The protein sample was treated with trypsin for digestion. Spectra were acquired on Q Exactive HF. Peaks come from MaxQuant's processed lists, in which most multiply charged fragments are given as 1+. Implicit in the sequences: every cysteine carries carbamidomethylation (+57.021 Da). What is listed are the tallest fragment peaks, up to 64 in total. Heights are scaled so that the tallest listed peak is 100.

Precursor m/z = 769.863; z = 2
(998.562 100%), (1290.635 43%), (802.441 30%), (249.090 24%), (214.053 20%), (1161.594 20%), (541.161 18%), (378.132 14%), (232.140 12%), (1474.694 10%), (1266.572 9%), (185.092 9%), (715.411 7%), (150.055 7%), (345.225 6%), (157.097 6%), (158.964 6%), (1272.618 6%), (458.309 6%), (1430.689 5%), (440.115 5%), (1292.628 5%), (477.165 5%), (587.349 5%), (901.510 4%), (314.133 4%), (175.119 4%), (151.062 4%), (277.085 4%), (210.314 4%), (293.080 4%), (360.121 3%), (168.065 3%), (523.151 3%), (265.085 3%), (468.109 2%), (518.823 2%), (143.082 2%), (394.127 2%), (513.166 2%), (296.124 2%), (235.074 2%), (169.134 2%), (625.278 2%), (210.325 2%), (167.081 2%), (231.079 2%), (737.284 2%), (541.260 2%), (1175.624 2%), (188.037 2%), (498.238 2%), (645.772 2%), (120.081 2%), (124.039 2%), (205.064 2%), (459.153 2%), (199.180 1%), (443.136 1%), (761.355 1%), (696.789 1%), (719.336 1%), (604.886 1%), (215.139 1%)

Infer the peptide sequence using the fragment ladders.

The precursor m/z of 769.863 at charge 2+ translates to a neutral mass of 1537.711 Da.

y ions in order from the C-terminus, measured from water plus a proton (19.018):
y1 175.119: +156.101 = R
y2 232.140: +57.021 = G
y3 345.225: +113.085 = L/I
y4 458.309: +113.084 = L/I
y5 587.349: +129.040 = E
y6 715.411: +128.062 = Q
y7 802.441: +87.030 = S
y8 901.510: +99.069 = V
y9 998.562: +97.052 = P
y10 1161.594: +163.032 = M(+31.99)
y11 1290.635: +129.041 = E
Whole peptide (MH+) minus the last y ion: 248.08 = a gap that could be M(+15.99) + T

b ions: N-terminus first, starting mass one proton (1.007):
b2 249.090: +248.083 = a gap that could be M(+15.99) + T
b3 378.132: +129.042 = E
b4 541.161: +163.029 = M(+31.99)
b6 737.284: +196.123 = a gap that could be P + V

These singly charged ions give only part of the sequence: [gap 248.083]EM(+31.99)PVSQELLGR. Read L as L or I.

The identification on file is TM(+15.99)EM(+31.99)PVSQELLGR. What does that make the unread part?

- TM(+15.99): calculated 248.083, observed 248.083
Calculated mass 1537.712 Da; observed 1537.711 Da.

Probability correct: 90%
Fragment ions: 175.119 y1, 232.140 y2, 345.225 y3, 458.309 y4, 587.349 y5, 715.411 y6, 802.441 y7, 901.510 y8, 998.562 y9, 1161.594 y10, 1290.635 y11, 719.336 y12 2+, 249.090 b2, 378.132 b3, 541.161 b4, 737.284 b6, 1272.618 y11-H2O, 185.092 b2-CH4SO, 231.079 b2-H2O, 314.133 b3-CH4SO, 360.121 b3-H2O, 477.165 b4-CH4SO, 523.151 b4-H2O, 513.166 a4, 761.355 precursor-NH3 2+, 265.085 int. EM(+31.99)-CO, 277.085 int. M(+15.99)E, 293.080 int. EM(+31.99), 440.115 int. M(+15.99)EM(+31.99), 541.260 int. PVSQE